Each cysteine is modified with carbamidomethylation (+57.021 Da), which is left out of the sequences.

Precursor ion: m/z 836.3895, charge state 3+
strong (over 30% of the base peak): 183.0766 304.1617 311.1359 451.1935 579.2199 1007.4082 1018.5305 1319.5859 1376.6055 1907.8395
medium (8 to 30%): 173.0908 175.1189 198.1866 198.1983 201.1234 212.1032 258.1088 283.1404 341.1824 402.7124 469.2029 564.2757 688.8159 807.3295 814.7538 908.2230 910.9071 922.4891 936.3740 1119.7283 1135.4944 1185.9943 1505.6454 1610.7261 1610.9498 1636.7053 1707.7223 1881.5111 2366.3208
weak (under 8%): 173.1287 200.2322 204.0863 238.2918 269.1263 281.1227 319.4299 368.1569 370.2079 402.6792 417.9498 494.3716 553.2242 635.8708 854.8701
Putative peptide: EAGAGTLSIAMEGPSKAEIDCDER
Confidence in the match: fairly high, 90%
Calculated mass: 2506.1316 Da
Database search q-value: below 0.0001
Precursor neutral mass: 2506.147 Da
Stretches of unproven order: E1-G3, A4-L7, P14-S15, I19-D20, C21-D22
Assigned peaks: 173.0908 is a2 | 173.1287 is LS-CO internal | 175.1189 is y1 | 183.0766 is b2-H2O | 201.1234 is LS internal | 258.1088 is b3 | 304.1617 is y2 | 311.1359 is b4-H2O | 368.1569 is b5-H2O | 370.2079 is GPSK internal | 469.2029 is b6-H2O | 579.2199 is y4 | 688.8159 is y12++ | 807.3295 is y6 | 910.9071 is y16++ | 936.3740 is y7 | 1007.4082 is y8 | 1135.4944 is y9 | 1319.5859 is y11 | 1376.6055 is y12 | 1505.6454 is y13 | 1636.7053 is y14 | 1707.7223 is y15 | 1907.8395 is y17

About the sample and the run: This one is from Schistosoma mansoni. The sample: material: esophageal fragment; time: adult, 45 days after mouse infection. Cleaved with trypsin.